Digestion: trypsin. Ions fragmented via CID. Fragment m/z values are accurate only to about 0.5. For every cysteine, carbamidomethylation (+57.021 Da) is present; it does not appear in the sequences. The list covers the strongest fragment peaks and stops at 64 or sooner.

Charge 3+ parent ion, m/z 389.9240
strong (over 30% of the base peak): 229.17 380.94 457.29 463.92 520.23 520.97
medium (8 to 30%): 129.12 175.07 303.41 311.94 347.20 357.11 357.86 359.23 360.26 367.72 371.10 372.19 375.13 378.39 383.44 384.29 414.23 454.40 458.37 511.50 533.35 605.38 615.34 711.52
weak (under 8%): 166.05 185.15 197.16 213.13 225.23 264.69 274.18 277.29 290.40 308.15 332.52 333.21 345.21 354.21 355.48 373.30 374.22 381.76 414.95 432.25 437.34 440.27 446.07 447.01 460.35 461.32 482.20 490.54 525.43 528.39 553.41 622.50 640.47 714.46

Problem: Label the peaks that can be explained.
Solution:
175.07 y1+
229.17 y4++
264.69 y5++
277.29 b5++
308.15 y6++
311.94 b6-H2O++
347.20 b7-H2O++ or y10+++
357.86 y7++
360.26 y3+
384.29 prec-H2O+++
414.23 y8++
437.34 b4-NH3+
440.27 y4-NH3+
454.40 b4+
457.29 y4+
458.37 y4+ isotope
463.92 y9++
511.50 y10-H2O++
520.23 y10++
528.39 y5+
553.41 b5+
615.34 y6+
640.47 b6+
711.52 b7+
714.46 y7+

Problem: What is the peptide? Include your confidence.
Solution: KIVIVSAPGKR
Certainty: 0.99